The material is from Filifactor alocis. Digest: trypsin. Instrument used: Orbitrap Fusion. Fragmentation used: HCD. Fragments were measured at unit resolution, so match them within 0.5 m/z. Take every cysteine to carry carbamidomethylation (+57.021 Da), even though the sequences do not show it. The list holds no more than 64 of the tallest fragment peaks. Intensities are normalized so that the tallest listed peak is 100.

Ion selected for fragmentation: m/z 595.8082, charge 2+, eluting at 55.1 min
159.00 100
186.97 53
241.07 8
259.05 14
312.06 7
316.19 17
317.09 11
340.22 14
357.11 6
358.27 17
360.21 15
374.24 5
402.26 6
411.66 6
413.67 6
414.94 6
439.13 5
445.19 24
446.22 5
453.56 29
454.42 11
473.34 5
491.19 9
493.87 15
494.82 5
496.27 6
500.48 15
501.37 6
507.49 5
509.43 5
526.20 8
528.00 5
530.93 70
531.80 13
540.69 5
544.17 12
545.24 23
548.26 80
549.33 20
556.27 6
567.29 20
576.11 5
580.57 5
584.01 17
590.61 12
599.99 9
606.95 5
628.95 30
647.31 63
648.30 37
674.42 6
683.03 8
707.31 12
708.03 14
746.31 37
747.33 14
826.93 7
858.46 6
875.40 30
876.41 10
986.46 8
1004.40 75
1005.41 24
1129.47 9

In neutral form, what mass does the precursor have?
A neutral mass of 1189.602 Da follows from (m/z − 1.00728) × 2.

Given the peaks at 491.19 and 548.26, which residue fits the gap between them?
It works out to 57.07, which fits glycine (G) (residue mass 57.02).

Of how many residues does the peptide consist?
It contains 12 residues.

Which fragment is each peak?
y4	360.21
y5	491.19
y6	548.26
y7	647.31
y8	746.31
y9	875.40
y10	1004.40
b2	186.97
b3	316.19
b4	445.19
b5	544.17
y9-NH3	858.46
y10-H2O	986.46
y10-H2O^2	493.87
b5-H2O	526.20
a2	159.00
b4 iso1	446.22
y6 iso1	549.33
y8 iso1	747.33
y9 iso1	876.41
y10 iso1	1005.41

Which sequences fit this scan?
SVEEVVGMGGVK, very high, 99%

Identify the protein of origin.
Alkaline shock protein (HMPREF0389_00708, D6GPT5), residues 10 to 21.

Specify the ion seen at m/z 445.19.
m/z: 445.19 | Ion: b4 | Description: the first 4 residues (SVEE), charge 1+

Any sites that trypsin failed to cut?
Missed cleavages: none.

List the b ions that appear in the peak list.
b2, b3, b4 and b5.